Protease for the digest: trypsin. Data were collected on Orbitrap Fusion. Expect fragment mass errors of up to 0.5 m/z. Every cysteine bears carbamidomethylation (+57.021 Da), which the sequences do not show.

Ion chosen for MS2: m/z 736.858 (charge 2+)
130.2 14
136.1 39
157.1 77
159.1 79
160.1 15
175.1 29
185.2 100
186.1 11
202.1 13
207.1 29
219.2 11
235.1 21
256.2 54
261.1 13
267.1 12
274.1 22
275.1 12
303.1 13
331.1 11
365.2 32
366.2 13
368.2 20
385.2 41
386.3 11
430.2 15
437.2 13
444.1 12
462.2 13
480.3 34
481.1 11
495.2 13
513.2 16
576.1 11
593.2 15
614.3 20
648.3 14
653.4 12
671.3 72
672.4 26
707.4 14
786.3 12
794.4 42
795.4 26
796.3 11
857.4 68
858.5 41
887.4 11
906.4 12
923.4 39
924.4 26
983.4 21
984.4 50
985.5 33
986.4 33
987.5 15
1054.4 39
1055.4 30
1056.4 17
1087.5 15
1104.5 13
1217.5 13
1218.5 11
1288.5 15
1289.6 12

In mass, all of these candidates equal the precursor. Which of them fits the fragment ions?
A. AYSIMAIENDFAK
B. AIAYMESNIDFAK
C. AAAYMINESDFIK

Result: B, AIAYMESNIDFAK.

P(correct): 0.99
Fragment ions: 365.2: y(3), 480.3: y(4), 593.2: y(5), 707.4: y(6), 794.4: y(7), 923.4: y(8), 1054.4: y(9), 1217.5: y(10), 1288.5: y(11), 185.2: b(2), 256.2: b(3), 906.4: y(8)-NH3, 157.1: a(2), 462.2: y(4)-H2O or y(8)++, 136.1: Imm-Y, 481.1: y(4) 13C, 795.4: y(7) 13C, 924.4: y(8) 13C, 1055.4: y(9) 13C, 1218.5: y(10) 13C, 1289.6: y(11) 13C